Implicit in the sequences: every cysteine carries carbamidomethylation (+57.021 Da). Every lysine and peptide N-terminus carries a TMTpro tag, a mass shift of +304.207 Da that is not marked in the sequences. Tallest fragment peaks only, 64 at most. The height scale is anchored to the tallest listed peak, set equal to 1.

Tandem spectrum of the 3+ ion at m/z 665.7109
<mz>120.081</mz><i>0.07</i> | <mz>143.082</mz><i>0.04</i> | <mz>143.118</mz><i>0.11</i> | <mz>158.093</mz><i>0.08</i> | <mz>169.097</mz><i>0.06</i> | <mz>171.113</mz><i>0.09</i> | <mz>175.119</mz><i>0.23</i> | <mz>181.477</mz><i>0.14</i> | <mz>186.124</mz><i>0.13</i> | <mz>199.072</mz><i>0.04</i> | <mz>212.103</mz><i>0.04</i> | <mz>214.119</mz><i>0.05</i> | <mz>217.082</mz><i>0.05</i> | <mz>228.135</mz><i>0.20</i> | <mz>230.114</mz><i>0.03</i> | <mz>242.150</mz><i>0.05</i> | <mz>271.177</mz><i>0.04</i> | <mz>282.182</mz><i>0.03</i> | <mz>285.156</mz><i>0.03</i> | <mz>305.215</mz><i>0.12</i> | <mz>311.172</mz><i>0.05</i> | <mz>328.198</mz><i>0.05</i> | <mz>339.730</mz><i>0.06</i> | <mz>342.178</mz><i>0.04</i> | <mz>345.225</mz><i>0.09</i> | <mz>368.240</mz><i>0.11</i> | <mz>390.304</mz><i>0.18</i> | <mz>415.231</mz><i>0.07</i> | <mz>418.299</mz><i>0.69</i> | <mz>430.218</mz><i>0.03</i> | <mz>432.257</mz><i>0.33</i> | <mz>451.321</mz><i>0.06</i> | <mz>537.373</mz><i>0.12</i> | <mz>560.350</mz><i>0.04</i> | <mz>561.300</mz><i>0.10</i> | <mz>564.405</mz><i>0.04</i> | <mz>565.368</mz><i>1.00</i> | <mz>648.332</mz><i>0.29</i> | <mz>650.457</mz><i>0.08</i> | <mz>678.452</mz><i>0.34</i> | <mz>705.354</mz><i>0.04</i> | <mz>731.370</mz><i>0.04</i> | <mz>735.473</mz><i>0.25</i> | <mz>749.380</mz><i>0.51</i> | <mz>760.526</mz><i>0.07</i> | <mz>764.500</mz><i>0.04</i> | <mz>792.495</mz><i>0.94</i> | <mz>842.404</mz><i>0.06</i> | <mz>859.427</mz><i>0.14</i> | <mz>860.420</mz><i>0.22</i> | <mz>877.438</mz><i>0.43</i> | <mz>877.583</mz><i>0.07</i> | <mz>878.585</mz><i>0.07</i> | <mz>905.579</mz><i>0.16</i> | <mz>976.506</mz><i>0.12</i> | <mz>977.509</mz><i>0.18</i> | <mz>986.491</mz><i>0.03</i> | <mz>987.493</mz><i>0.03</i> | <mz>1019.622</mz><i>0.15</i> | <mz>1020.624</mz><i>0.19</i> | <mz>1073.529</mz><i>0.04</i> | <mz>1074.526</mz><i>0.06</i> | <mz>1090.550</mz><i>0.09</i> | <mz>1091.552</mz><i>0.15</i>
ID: LFIGGLNVQTSESGLR
Confidence: high
Modifications: only the fixed ones | Molecular formula: C82[13C]7H148N22[15N]2O27 | Mass error: -0.6 ppm | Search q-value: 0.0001 | Neutral mass: 1994.111 Da | Residues the ladder does not order: G14-L15
Peak annotations:
- imm F, 120.081
- internal-IG-CO, 143.118
- y(1)-NH3, 158.093
- internal-IG, 171.113
- y(1), 175.119
- internal-NV-CO, 186.124
- internal-SE-H2O, 199.072
- internal-QT-H2O, 212.103
- internal-NV, 214.119
- internal-SE, 217.082
- internal-LN, 228.135
- internal-QT, 230.114
- y(2)-NH3, 271.177
- internal-GLN, 285.156
- intact tag, 305.215
- y(3)-NH3, 328.198
- internal-NVQ, 342.178
- y(3), 345.225
- a(1), 390.304
- y(4)-NH3, 415.231
- b(1), 418.299
- y(8)-H2O²⁺, 430.218
- y(4), 432.257
- a(2), 537.373
- y(5), 561.300
- b(2), 565.368
- y(6), 648.332
- a(3), 650.457
- b(3), 678.452
- y(7)-H2O, 731.370
- b(4), 735.473
- y(7), 749.380
- a(5), 764.500
- b(5), 792.495
- y(8)-H2O, 859.427
- y(8)-NH3, 860.420
- y(8), 877.438
- a(6), 877.583
- a(6) 13C, 878.585
- b(6), 905.579
- y(9), 976.506
- b(7), 1019.622
- b(7) 13C, 1020.624
- y(10)-NH3, 1073.529
- y(10), 1090.550

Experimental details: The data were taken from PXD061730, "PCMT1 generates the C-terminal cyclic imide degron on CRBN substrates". The study's record names Homo sapiens and Mus musculus. Sample conditions: run type: fraction series; material: hippocampus; tmt channels: wild type and Crbn knockout mice (4 each); fraction: 7. Proteolysis was carried out with trypsin. For these measurements the instrument was Orbitrap Eclipse and fragmentation was done by HCD.